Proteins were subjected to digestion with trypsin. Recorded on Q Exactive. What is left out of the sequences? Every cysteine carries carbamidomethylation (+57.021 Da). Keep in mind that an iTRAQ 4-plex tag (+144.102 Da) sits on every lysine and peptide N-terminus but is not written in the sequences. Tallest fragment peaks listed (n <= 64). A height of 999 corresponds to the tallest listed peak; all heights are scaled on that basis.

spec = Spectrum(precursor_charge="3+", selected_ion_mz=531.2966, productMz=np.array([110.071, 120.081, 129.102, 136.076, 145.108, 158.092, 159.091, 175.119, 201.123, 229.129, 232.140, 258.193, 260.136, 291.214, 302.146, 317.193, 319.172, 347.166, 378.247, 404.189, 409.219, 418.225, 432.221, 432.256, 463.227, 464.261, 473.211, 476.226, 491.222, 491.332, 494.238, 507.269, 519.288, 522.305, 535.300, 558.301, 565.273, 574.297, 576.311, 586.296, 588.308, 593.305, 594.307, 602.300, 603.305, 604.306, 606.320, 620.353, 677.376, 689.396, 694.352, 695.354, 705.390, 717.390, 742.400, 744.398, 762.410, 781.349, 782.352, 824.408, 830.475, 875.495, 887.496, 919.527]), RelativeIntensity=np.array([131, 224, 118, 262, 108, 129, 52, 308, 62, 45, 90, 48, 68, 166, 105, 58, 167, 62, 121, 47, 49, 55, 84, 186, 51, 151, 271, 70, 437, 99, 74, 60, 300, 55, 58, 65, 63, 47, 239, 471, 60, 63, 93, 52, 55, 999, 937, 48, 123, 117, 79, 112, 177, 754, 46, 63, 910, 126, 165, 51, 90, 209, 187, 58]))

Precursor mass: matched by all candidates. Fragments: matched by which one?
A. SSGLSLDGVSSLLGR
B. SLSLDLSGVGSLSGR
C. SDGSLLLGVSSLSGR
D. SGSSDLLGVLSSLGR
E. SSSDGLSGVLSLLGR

SDGSLLLGVSSLSGR, choice C. A count of matched b and y ions gives 5 for A, 6 for B, 16 for C, 5 for D and 3 for E.

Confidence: secure
Assigned peaks:
- 175.119: y_1
- 319.172: y_3
- 432.256: y_4
- 519.288: y_5
- 606.320: y_6
- 705.390: y_7
- 762.410: y_8
- 875.495: y_9
- 232.140: b_1
- 347.166: b_2
- 404.189: b_3
- 491.222: b_4
- 604.306: b_5
- 717.390: b_6
- 830.475: b_7
- 887.496: b_8
- 158.092: y_1-NH3
- 302.146: y_3-NH3
- 588.308: y_6-H2O
- 744.398: y_8-H2O
- 473.211: b_4-H2O
- 586.296: b_5-H2O
- 463.227: a_4
- 576.311: a_5
- 689.396: a_6
- 201.123: int. SL
- 145.108: tag ion